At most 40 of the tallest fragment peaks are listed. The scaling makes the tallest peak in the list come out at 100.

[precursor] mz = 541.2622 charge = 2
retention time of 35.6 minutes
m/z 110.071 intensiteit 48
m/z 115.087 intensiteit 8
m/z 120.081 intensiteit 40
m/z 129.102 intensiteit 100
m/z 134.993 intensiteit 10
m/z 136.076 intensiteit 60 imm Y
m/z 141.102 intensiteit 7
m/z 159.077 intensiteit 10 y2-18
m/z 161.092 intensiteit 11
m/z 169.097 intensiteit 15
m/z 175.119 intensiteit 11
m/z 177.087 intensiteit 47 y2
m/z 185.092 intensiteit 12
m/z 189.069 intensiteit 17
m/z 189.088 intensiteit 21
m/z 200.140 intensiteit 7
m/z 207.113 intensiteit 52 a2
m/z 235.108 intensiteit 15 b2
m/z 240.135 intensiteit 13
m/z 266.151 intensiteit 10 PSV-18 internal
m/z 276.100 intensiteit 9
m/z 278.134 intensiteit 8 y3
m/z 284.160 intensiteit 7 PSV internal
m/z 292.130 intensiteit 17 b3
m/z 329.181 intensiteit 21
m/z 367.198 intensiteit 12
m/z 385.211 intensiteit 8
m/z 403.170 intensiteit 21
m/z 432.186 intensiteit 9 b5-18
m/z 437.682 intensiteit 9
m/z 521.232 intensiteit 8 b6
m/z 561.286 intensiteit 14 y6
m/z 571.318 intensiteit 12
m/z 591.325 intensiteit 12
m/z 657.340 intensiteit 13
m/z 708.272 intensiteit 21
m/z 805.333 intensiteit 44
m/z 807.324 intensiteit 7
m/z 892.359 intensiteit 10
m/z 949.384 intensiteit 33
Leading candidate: AYGASAPSVTSA
Est. probability: 0.90
Modified residues: none | Bonds covered: 5 of 11 | From protein: Aflatoxin B1 aldehyde reductase member 2 (AKR7A2, O43488) | Organism: Homo sapiens | Residues the ladder does not order: A1-Y2, A4-A6, P7-V9, S11-A12

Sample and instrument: Organisms in this study: Escherichia coli and Homo sapiens. The analysis was done without digesting the sample with a protease. Fragmentation was carried out by HCD, with Orbitrap Exploris 480 as the instrument.